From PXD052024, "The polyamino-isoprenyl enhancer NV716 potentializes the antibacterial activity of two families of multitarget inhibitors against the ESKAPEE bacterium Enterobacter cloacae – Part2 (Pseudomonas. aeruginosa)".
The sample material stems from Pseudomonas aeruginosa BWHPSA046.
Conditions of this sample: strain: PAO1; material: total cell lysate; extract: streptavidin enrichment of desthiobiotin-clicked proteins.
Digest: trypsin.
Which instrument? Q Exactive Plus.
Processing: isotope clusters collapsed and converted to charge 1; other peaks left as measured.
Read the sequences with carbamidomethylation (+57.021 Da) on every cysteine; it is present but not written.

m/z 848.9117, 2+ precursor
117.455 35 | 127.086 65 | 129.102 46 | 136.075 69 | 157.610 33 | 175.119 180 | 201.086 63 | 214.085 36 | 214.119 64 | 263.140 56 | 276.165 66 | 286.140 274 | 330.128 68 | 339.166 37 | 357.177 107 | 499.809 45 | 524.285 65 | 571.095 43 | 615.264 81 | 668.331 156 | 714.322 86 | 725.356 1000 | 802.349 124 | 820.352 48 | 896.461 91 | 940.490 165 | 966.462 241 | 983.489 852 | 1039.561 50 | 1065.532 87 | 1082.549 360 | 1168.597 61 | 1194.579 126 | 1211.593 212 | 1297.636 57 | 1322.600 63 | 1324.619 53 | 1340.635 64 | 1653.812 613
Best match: GDLAEEVSK(carb)GGSTFTR
Estimated probability: 0.90
Modifications: carbamylation on K9; Chemical formula: C70H113N21O28; Backbone bonds with an ion: 11 of 15; Protein's organism: Pseudomonas aeruginosa; Measured neutral mass: 1695.809 Da
Annotated peaks:
| m/z | ion |
|---|---|
| 725.356 | y7 |
| 983.489 | y9 |
| 1082.549 | y10 |
| 286.140 | b3 |
| 966.462 | y9-NH3 |
| 1211.593 | y11 |
| 175.119 | y1 |
| 668.331 | y6 |
| 1194.579 | y11-NH3 |
| 357.177 | b4 |
| 896.461 | y8 |
| 1065.532 | y10-NH3 |
| 714.322 | b7 |
| 615.264 | b6 |
| 330.128 | int. AEE |
| 276.165 | y2 |
| 524.285 | y4 |
| 1340.635 | y12 |
| 201.086 | int. AE |
| 339.166 | b4-H2O |